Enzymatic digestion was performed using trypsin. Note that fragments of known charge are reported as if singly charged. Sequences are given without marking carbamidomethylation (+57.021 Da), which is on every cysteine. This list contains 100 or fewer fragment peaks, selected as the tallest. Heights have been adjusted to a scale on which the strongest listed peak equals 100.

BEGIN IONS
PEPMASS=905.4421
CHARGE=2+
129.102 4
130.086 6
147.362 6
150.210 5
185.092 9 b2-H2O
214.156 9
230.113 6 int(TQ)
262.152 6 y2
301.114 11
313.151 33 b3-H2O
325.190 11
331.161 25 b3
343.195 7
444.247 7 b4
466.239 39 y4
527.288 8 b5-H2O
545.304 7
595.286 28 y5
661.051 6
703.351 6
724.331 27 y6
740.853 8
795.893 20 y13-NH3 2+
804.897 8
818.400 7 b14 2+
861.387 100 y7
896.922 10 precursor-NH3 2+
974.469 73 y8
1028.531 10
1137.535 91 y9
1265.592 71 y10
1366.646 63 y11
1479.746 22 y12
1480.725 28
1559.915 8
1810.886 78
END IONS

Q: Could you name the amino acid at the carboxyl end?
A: R = arginine.

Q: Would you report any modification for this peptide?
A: Negative.

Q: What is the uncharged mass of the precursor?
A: It is 1808.870 Da, since (m/z − 1.00728) × 2 gives that value.

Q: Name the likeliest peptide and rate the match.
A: TTQLTQYLHEEGFSR (firm)

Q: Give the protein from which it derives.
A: RNA helicase (LOC118272343, A0A9R0ESU6, Spodoptera frugiperda), residues 540 to 554; number of other genes with the same peptide: 2.

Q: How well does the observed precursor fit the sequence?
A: The error is +0.2 ppm, given a calculated m/z of 905.4419.

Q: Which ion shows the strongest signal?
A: The peak at m/z 861.387 is assigned to y7, which represents the last 7 residues (HEEGFSR), charge 1+.

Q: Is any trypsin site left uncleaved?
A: No.